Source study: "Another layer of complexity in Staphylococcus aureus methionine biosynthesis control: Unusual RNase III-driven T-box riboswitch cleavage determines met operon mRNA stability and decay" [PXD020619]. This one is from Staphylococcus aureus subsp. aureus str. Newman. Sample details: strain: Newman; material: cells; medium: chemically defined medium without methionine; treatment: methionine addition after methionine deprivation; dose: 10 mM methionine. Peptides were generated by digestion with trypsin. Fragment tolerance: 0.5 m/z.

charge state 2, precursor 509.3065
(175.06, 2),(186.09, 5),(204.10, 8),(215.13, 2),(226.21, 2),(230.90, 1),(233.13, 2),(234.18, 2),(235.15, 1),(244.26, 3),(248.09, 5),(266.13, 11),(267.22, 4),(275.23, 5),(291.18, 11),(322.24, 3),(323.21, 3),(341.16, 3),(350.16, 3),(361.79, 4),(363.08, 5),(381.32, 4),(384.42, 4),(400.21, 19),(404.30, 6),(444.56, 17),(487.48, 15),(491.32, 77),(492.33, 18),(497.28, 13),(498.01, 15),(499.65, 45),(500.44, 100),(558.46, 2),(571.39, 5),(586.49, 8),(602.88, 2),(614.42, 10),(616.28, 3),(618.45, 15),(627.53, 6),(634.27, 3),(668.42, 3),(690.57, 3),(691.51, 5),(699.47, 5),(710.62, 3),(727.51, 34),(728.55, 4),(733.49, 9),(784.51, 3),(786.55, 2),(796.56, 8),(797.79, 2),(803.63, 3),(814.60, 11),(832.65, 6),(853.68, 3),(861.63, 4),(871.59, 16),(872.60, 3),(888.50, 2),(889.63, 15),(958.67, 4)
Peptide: RKDTLLSGK
P(correct): 0.99
Lower-ranked matches: none
Chemical formula: C43H80N14O14 | Error: +0.6 ppm | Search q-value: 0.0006 | Measured neutral mass: 1016.598 Da | Order taken from the database: T4-L5
Fragment assignments: 186.09 (y2-H2O), 204.10 (y2), 291.18 (y3), 400.21 (b3), 404.30 (y4), 500.44 (prec-H2O++), 614.42 (b5), 618.45 (y6), 699.47 (a6), 727.51 (b6), 728.55 (b6 13C), 733.49 (y7), 786.55 (a7), 796.56 (b7-H2O), 814.60 (b7), 861.63 (y8), 871.59 (b8), 872.60 (b8 13C)